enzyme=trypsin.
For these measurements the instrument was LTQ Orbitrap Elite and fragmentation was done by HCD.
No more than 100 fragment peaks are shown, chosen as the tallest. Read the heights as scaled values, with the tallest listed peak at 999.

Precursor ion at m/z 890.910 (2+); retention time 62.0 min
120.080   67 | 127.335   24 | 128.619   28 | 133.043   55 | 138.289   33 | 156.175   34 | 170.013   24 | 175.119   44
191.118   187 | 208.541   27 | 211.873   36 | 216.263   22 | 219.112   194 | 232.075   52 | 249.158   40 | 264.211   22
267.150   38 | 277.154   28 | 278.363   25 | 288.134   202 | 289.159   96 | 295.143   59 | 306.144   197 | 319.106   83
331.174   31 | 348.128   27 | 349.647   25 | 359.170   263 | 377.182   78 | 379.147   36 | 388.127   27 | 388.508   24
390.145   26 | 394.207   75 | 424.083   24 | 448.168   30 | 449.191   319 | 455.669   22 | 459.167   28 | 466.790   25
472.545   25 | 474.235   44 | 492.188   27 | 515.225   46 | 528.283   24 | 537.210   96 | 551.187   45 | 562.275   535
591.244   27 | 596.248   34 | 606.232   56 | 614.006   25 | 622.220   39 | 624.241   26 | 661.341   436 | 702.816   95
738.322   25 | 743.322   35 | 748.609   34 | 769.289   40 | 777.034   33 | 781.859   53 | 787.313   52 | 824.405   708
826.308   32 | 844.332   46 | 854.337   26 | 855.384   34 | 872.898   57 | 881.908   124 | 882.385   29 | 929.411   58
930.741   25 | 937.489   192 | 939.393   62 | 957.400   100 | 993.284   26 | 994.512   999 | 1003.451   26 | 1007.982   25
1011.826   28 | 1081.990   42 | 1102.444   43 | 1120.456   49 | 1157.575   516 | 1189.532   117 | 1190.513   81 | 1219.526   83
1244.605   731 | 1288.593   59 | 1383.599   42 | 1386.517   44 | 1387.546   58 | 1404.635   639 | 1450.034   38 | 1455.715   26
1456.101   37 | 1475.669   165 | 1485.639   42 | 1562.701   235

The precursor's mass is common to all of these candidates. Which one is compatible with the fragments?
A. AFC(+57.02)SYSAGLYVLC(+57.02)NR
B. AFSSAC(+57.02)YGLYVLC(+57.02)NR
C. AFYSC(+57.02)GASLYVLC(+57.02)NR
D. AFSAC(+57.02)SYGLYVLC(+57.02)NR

D.

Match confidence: 99%
Annotated peaks: 994.51 (y8), 1244.61 (y10), 824.41 (y6), 1404.64 (y11), 562.28 (y4), 1157.58 (y9), 661.34 (y5), 449.19 (y3), 359.17 (b4-H2O), 1562.70 (y13), 288.13 (b3-H2O), 306.14 (b3), 219.11 (b2), 937.49 (y7), 191.12 (a2), 1475.67 (y12), 881.91 (p-H2O++), 957.40 (b9), 289.16 (y2), 537.21 (b5), 702.82 (y11++), 1219.53 (b11), 319.11 (internal SAC(+57.02)), 377.18 (b4), 120.08 (immonium F), 939.39 (b9-H2O), 929.41 (a9), 606.23 (b6-H2O), 133.04 (immonium C(cam)), 781.86 (y13++), 787.31 (b7), 232.08 (internal AC(+57.02)), 844.33 (b8), 175.12 (y1), 249.16 (internal LY-CO), 769.29 (b7-H2O), 855.38 (y14++), 596.25 (a6), 826.31 (b8-H2O), 882.39 (p-NH3++), 277.15 (internal LY), 624.24 (b6)